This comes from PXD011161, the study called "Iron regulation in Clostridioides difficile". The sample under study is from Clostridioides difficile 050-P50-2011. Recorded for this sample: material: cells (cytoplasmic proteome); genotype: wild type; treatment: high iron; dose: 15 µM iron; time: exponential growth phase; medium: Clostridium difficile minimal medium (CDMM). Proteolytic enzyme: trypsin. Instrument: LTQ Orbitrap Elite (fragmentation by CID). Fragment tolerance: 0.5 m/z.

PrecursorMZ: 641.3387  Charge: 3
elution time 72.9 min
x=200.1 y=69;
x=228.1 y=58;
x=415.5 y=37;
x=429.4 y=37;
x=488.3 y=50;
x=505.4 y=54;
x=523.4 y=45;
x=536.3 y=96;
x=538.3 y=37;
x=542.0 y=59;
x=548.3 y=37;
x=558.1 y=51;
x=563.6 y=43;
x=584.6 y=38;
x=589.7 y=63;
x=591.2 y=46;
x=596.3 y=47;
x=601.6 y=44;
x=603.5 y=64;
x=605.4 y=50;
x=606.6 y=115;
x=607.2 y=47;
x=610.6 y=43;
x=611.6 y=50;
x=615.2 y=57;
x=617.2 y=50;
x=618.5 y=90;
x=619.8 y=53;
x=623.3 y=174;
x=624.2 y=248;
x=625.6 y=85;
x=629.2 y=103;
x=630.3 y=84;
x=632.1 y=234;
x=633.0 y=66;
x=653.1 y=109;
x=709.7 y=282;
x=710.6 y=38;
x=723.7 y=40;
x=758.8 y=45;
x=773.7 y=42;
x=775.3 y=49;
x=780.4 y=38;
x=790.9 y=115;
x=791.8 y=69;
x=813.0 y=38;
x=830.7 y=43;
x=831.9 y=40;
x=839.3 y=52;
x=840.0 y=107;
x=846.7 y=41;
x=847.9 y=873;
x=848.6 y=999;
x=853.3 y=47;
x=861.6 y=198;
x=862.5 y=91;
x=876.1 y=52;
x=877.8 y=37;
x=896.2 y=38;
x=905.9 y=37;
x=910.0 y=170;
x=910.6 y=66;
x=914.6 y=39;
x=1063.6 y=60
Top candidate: NINYINPFISLNDKEK
Match confidence: high, 90%
Other possibilities: none in contention
Calculated monoisotopic mass: 1920.9945 Da
Mass error: -0.1 ppm
Bonds covered: 4 of 15
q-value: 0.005
Ions assigned: y11++ 653.1; y12++ 709.7; y13++ 790.9; y14++ 847.9; b2 228.1; b4 505.4; b5 618.5; b9-H2O++ 536.3; a2 200.1